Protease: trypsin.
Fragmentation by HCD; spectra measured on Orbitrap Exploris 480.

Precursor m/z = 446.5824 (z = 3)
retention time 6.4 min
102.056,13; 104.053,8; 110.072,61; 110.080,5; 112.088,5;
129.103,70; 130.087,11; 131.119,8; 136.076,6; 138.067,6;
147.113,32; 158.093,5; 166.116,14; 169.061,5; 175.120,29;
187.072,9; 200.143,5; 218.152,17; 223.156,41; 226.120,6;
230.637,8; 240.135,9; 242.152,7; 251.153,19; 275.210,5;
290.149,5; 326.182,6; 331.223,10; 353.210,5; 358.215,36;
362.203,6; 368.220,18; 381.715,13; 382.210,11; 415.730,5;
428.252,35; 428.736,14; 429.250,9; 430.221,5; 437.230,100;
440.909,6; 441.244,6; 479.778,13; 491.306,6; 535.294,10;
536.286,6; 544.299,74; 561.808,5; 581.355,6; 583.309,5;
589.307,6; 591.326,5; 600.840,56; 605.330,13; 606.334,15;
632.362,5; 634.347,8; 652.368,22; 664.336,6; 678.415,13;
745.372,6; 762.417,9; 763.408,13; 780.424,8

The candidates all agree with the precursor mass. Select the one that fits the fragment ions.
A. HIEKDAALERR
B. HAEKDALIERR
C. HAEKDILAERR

Chosen: A (HIEKDAALERR).

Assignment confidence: 99%
Ions assigned:
- imm E, 102.056
- imm H, 110.072
- imm R-NH3, 112.088
- y_1-NH3, 158.093
- y_2^2, 166.116
- y_1, 175.120
- a_2, 223.156
- y_3^2, 230.637
- b_2, 251.153
- y_2, 331.223
- y_6^2, 358.215
- y_7^2, 415.730
- parent-NH3^3, 440.909
- parent-NH3^3 13C, 441.244
- y_8^2, 479.778
- y_9-H2O^2, 535.294
- y_9^2, 544.299
- y_10^2, 600.840